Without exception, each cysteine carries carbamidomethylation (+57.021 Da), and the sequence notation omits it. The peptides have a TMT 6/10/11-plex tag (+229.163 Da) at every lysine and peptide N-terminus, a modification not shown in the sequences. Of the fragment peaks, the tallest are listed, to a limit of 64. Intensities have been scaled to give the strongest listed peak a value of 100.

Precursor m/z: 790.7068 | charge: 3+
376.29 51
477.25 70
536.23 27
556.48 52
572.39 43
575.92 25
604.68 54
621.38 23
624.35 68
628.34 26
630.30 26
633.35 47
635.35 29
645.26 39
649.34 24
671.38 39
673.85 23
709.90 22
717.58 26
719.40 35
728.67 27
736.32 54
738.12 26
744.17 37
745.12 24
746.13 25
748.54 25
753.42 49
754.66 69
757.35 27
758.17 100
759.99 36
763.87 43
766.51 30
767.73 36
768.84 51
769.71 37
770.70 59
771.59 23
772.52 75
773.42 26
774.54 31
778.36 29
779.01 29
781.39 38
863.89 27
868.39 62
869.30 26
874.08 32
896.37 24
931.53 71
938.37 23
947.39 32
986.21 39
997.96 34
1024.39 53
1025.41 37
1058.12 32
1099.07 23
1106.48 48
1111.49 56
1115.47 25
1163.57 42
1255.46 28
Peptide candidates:
  GAGGYTCQSGSGW(+3.99)DEFTK, high
Modifications: oxidation to kynurenine on W13 | Formula: C96[13C]8H154N24[15N]2O35S | Precursor mass error: -0.6 ppm | Share of listed intensity explained: 39% | Backbone bonds with an ion: 11 of 17 | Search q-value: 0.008 | Source protein: Desmoplakin (Dsp, E9Q557) | Residues: 180-197 | Protein's organism: Mus musculus | Residues whose order the peaks leave open: G1-Y5, G10-S11, G12-W13
Fragment ions: [(376.29, "y1 +K"), (477.25, "y2 +T"), (624.35, "y3 +F"), (753.42, "y4 +E"), (868.39, "y5 +D"), (1115.47, "y7 +GW(+3.99)"), (630.30, "y9++ +GS"), (673.85, "y10++ +S"), (738.12, "y11++ +Q"), (635.35, "b5"), (736.32, "b6 +T"), (896.37, "b7 +C"), (1024.39, "b8 +Q"), (1111.49, "b9 +S"), (556.48, "b9++"), (1255.46, "b11 +GS"), (628.34, "b11++"), (874.08, "b15++"), (947.39, "b16++ +F"), (997.96, "b17++ +T"), (621.38, "y9-H2O++"), (575.92, "b10-H2O++"), (938.37, "b16-H2O++"), (869.30, "y5 isotope"), (1025.41, "b8 isotope")]

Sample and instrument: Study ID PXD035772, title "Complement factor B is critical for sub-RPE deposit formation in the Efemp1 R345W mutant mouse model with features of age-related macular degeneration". Sample species: Mus musculus. The protease used was trypsin. Spectra from Orbitrap Fusion Lumos, fragmentation method CID. Low-resolution MS/MS; allow 0.5 m/z on fragment masses.